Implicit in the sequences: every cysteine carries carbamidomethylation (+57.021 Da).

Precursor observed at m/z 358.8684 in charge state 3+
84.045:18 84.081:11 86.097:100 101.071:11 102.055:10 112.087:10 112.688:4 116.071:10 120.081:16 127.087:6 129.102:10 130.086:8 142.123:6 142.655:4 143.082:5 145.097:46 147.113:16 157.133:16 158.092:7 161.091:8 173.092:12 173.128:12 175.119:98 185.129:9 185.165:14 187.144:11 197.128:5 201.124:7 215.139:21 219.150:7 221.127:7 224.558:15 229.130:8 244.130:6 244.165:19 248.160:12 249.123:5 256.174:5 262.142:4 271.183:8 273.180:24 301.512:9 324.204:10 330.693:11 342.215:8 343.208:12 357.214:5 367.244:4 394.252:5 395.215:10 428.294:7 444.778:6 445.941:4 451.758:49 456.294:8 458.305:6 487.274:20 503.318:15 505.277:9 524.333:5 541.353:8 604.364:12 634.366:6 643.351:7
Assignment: TALEDLTRR
ID confidence: 99%
Modified residues: none; Molecular formula: C44H79N15O16; Share of listed intensity explained: 56%; Backbone bonds with an ion: 6 of 8; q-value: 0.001; From protein: SIMPL domain-containing protein (OGH68_08700, A0ABY6I3J2); Location: 55-63; Taxon: Streptomyces peucetius; Measured neutral mass: 1073.583 Da
Peak assignments: 86.097 = immonium L/I, 175.119 = y1, 451.758 = y7++, 145.097 = a2, 273.180 = y4++, 215.139 = int. LT, 487.274 = y8++, 84.045 = immonium E-H2O, 157.133 = int. AL-CO, 173.092 = b2, 187.144 = int. LT-CO, 330.693 = y5++, 395.215 = y6++, 102.055 = immonium E, 112.087 = immonium R-NH3, 185.129 = int. AL, 643.351 = y5-NH3, 158.092 = y1-NH3, 197.128 = int. LT-H2O

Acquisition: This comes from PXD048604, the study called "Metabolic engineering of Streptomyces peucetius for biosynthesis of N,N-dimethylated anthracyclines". Organism: Streptomyces peucetius subsp. caesius. Proteolysis: trypsin. Instrument = Q Exactive HF; fragmentation = HCD.